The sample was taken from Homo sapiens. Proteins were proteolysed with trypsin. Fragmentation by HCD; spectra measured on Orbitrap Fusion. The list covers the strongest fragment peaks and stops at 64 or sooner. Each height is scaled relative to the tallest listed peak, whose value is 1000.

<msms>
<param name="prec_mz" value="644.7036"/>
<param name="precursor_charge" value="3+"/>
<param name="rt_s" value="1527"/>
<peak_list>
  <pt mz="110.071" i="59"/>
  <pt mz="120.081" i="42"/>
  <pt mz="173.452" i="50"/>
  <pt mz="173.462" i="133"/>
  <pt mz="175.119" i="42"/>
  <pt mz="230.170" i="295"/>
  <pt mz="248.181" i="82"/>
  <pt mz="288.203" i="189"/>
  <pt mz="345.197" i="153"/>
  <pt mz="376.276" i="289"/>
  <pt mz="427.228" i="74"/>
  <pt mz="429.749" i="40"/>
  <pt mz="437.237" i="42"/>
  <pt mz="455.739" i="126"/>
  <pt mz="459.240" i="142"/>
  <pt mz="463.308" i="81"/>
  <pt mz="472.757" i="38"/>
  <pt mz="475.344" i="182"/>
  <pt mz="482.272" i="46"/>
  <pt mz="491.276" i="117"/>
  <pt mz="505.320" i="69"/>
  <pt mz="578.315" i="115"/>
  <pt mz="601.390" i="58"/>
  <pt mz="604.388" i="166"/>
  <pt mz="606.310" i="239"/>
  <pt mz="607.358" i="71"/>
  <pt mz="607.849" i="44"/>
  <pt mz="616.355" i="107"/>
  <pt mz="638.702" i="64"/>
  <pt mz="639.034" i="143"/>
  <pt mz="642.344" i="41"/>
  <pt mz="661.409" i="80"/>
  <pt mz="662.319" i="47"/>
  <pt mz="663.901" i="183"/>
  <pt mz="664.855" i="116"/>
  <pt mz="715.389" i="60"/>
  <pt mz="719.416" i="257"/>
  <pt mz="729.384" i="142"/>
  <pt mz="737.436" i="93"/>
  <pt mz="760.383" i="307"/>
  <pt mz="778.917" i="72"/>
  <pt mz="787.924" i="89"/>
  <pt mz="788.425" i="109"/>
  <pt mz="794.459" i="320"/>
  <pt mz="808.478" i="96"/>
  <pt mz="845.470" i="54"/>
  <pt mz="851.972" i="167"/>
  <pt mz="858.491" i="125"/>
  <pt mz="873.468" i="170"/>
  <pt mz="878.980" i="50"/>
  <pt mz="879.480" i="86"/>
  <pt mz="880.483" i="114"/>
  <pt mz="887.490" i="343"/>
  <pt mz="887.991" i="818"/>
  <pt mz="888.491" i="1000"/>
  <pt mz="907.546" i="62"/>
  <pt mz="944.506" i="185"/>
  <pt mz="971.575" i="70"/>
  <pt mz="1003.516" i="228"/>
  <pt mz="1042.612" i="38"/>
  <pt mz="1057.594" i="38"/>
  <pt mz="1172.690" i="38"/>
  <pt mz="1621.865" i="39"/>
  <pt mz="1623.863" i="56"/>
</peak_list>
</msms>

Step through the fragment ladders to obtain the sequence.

Precursor: m/z 644.7036; charge: 3+; neutral mass: 1931.089 Da.

y series, read from the C-terminus, starting from water plus a proton (19.018):
y1 376.276: +357.258 = K(+229.16)
y2 475.344: +99.068 = V
y3 604.388: +129.044 = E
y4 719.416: +115.028 = D
From the last y ion up to MH+: 1212.68 = residues left unassigned

Series: b; read from: N-terminus; start: a proton (1.007):
b1 345.197: +344.190 = D with the terminal +229.16
b2 459.240: +114.043 = N
b3 606.310: +147.070 = F
b5 760.383: +154.073 = a gap consistent with G + P
b6 873.468: +113.085 = L/I
b7 944.506: +71.038 = A
b8 1057.594: +113.088 = L/I

From b 1057.594, y 719.416 and the neutral mass: 156.09 = R

Reading, N- to C-terminus: (+229.16)-DNF[154.073]LALRDEVK(+229.16) (unresolved stretches are given as masses). Mass does not tell L from I, so L stands for either.

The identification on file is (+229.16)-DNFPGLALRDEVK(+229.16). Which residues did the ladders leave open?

PG accounts for the 154.073 gap (calc. 154.074).
Calculated mass 1931.088 Da; observed 1931.089 Da.

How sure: 99%
Peak annotations: 376.276 (y_1) | 475.344 (y_2) | 604.388 (y_3) | 719.416 (y_4) | 663.901 (y_10++) | 737.436 (y_11++) | 794.459 (y_12++) | 345.197 (b_1) | 459.240 (b_2) | 606.310 (b_3) | 760.383 (b_5) | 873.468 (b_6) | 944.506 (b_7) | 1057.594 (b_8) | 729.384 (b_11++) | 778.917 (b_12++) | 858.491 (y_5-NH3) | 429.749 (y_5-NH3++) | 971.575 (y_6-NH3) | 1042.612 (y_7-NH3) | 578.315 (a_3) | 845.470 (a_6) | 638.702 (p-H2O+++) | 639.034 (p-NH3+++) | 120.081 (imm. F) | 230.170 (tag ion)